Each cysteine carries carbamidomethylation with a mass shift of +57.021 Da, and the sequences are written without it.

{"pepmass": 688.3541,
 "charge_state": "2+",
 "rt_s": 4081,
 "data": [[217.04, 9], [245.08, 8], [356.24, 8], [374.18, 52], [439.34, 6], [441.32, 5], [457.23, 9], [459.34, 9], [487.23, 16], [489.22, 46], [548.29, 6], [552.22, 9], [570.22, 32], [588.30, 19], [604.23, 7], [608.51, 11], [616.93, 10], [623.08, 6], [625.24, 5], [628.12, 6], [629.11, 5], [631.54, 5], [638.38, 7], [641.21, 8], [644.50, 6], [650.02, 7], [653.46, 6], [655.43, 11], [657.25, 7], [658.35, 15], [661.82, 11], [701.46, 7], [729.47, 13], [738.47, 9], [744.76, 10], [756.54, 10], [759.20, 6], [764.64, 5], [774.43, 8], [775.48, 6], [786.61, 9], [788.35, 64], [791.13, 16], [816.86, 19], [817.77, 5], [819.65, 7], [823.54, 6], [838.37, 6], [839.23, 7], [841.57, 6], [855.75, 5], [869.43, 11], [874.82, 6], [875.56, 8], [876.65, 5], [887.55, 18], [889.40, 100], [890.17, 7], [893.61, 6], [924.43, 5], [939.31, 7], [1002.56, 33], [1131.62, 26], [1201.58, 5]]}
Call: MLEITLWDQAR
Match confidence: 99%
PTMs: none; Elemental formula: C61H98N16O18S; Error: -2.1 ppm; Matched intensity: 59%; Backbone bonds with an ion: 7 of 10; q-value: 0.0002
Peaks accounted for: 489.22 [y4], 788.35 [y6], 889.40 [y7], 1002.56 [y8], 1131.62 [y9], 245.08 [b2], 487.23 [b4], 588.30 [b5], 701.46 [b6], 887.55 [b7], 1201.58 [b10], 657.25 [y5-H2O], 658.35 [y5-NH3], 570.22 [b5-H2O], 869.43 [b7-H2O], 217.04 [a2], 459.34 [a4], 356.24 [y3-H2O or b3-H2O], 374.18 [y3 or b3]

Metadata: The study covers Mus musculus and Rattus norvegicus. Sample details: material: brain membrane fraction; treatment: affinity purification with anti-NRX1A; method: Orbitrap Elite, CID top10. Enzyme used for proteolysis: trypsin. Fragmented using CID. Fragments were measured at unit resolution, so match them within 0.5 m/z.